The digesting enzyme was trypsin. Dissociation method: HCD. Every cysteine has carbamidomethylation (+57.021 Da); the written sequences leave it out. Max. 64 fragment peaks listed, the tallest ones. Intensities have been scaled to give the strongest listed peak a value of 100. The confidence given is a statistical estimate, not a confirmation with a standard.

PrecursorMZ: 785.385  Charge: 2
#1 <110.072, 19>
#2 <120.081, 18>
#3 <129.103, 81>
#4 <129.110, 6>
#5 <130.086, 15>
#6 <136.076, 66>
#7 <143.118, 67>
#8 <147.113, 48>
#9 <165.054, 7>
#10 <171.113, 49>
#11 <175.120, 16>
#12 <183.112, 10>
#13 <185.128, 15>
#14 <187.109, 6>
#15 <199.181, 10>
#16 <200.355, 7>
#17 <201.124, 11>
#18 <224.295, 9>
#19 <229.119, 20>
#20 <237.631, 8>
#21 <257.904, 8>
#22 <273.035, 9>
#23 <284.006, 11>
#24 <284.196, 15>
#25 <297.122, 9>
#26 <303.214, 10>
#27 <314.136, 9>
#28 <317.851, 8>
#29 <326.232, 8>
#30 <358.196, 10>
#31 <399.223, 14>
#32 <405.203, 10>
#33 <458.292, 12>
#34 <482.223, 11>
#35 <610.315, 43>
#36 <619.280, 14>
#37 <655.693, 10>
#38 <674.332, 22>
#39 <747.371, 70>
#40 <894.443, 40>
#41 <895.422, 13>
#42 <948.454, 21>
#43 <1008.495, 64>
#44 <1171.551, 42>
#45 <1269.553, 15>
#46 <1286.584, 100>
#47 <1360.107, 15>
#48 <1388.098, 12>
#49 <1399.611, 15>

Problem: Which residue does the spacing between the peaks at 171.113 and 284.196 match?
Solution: The interval measures 113.083 and matches leucine or isoleucine (L/I), residue mass 113.084.

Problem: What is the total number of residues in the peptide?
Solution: It has 12 residues.

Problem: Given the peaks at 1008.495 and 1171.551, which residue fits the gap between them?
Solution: The gap is 163.056, which matches tyrosine (Y), residue mass 163.063.

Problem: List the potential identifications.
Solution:
- GLIDYNFHCFRK (prob. 99%)

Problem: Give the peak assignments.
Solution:
147.11  y1
303.21  y2
610.32  y4
747.37  y5
894.44  y6
1008.50  y7
1171.55  y8
1286.58  y9
171.11  b2
284.20  b3
399.22  b4
129.10  y1-H2O
130.09  y1-NH3
1269.55  y9-NH3
143.12  a2
201.12  int(ID-CO)
229.12  int(ID)
110.07  imm(H)
120.08  imm(F)
136.08  imm(Y)